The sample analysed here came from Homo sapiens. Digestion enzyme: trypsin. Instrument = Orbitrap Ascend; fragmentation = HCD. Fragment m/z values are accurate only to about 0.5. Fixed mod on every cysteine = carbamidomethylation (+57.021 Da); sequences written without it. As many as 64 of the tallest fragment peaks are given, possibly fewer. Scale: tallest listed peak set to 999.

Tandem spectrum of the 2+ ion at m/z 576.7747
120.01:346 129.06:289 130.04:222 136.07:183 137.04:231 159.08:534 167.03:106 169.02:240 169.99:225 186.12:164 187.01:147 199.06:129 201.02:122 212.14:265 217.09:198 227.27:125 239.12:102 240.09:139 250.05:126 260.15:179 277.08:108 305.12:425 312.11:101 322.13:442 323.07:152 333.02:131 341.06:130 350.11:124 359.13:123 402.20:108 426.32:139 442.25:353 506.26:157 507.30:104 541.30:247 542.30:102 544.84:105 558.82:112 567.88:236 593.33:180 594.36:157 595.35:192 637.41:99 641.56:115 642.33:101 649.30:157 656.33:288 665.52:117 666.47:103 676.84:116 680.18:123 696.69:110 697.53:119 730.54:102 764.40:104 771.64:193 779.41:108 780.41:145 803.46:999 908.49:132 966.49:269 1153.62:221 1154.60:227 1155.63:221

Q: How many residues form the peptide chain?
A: It contains 9 residues.

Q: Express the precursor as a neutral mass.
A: The calculation (m/z − 1.00728) × 2 returns 1151.535 Da.

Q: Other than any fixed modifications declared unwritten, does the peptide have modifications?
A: Yes, record a heavy SILAC label on K9.

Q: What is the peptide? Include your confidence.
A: WYFDVTEGK(+8.01)
Confidence: confident
Other possibilities: none found

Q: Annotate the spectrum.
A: 120.01 [imm. F] | 136.07 [imm. Y] | 137.04 [y1-H2O] | 212.14 [y2] | 322.13 [a2] | 341.06 [y3] | 350.11 [b2] | 402.20 [y7^2] | 442.25 [y4] | 541.30 [y5] | 542.30 [y5+i] | 567.88 [p-H2O^2] | 656.33 [y6] | 803.46 [y7] | 966.49 [y8]

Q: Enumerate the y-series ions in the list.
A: y2, y3, y4, y5, y6, y7 and y8.